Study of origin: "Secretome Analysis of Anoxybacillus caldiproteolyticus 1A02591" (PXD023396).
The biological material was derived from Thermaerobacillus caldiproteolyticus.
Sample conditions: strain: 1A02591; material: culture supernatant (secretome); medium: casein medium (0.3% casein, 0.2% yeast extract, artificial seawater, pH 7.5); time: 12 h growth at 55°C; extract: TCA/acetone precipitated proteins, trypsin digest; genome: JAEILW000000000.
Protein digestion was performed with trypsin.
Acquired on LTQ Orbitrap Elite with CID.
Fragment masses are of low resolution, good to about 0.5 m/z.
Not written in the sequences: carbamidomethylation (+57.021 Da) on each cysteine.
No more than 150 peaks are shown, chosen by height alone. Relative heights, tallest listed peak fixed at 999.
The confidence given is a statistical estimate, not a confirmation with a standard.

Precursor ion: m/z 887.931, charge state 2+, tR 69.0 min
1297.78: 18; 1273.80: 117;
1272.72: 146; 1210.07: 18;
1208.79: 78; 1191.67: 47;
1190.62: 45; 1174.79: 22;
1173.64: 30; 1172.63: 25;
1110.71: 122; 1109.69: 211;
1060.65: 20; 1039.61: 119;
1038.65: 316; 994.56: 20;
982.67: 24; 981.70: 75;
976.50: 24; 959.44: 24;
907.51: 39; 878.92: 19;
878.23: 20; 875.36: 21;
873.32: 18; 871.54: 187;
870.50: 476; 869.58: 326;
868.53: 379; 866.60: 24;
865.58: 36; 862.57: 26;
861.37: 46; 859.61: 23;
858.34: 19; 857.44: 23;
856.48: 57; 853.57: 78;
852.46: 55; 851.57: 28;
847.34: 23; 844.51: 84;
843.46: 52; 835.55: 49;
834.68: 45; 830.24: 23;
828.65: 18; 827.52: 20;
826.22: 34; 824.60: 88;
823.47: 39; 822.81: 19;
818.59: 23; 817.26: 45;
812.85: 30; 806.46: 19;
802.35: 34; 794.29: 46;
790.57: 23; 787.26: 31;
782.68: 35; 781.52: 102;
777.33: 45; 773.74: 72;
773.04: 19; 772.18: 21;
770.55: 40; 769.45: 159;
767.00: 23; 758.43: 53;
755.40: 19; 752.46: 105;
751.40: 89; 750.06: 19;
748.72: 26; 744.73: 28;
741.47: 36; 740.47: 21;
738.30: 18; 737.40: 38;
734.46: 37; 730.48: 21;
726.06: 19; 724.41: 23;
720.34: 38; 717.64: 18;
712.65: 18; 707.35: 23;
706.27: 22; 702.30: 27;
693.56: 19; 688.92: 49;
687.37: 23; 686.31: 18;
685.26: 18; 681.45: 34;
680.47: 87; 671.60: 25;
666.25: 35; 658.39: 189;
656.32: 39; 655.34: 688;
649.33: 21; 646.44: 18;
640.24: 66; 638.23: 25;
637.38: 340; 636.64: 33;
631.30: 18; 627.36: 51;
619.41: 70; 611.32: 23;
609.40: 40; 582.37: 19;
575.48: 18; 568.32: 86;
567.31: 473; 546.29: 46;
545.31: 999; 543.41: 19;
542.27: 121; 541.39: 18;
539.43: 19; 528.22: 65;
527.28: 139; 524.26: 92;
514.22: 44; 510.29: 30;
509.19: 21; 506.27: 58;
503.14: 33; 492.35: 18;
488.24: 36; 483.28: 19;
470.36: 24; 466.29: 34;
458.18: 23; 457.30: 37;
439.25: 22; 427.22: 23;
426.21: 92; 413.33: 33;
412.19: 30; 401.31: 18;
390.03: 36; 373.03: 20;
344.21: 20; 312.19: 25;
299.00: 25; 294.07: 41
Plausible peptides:
1) NDCLYAGISTLPSHAR (0.99)
PTMs: only the fixed ones
Share of listed intensity explained: 27%
Taxon: Thermaerobacillus caldiproteolyticus
Order not fixed by the main ion series: N1-L4, S13-R16
Fragment annotation: y4 (470.36); y5 (567.31); y5 13C (568.32); b5-NH3 (649.33); b5 (666.25); y6 (680.47); y6 13C (681.45); b6-NH3 (720.34); b6 (737.40); b6 13C (738.30); b7-NH3 (777.33); y7 (781.52); y7 13C (782.68); b7 (794.29); y8 (868.53); b8 (907.51); b9-H2O (976.50); y9 (981.70); y9 13C (982.67); y10 (1038.65); y10 13C (1039.61); y11 (1109.69); y11 13C (1110.71); b11-H2O (1190.62); b11-NH3 (1191.67); y12 (1272.72); y12 13C (1273.80)